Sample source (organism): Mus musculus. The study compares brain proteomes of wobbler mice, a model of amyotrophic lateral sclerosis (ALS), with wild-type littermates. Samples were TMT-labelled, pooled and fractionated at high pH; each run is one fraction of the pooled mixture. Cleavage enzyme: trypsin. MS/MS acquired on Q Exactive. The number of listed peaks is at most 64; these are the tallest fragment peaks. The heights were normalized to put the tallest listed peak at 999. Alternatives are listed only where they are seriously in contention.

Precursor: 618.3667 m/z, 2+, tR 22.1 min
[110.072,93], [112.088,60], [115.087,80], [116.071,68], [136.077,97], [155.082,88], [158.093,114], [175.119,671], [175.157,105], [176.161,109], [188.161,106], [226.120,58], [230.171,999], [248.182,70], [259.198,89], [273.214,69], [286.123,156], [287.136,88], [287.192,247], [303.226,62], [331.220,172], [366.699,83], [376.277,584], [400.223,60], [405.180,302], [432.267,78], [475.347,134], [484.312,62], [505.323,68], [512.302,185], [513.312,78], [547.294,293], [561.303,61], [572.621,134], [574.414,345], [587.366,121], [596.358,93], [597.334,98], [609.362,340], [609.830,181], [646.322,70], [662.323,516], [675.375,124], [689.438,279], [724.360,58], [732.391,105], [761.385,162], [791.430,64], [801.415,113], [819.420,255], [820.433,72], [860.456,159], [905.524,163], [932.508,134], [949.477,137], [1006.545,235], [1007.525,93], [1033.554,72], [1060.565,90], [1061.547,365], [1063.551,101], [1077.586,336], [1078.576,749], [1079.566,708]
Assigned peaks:
y1 376.277
y2 475.347
y3 574.414
y4 689.438
y6 905.524
b1 331.220
b2 432.267
b3 547.294
b4 662.323
b5 761.385
b6 860.456
a1 303.226
precursor-H2O^2+ 609.362
tag ion 230.171
Proposed peptides:
1. (+229.16)-TTDDVVK(+229.16) [99%]
Mods: a TMT 6/10/11-plex tag on the N-terminus and a TMT 6/10/11-plex tag on K7; Formula: C48[13C]8H96N10[15N]2O18; Monoisotopic mass: 1234.7175 Da; Share of listed intensity explained: 36%; Bonds covered: 6 of 6; Protein's organism: Mus musculus; Order not shown by the fragments: none
Looks chimeric with: (+229.16)-GPQYGSLER (2+, m/z 618.33): y1 175.119, b3 512.302, y5 561.303, y6 724.360, b5 732.391, b6 819.420, b7 932.508, y8 949.477, b8 1061.547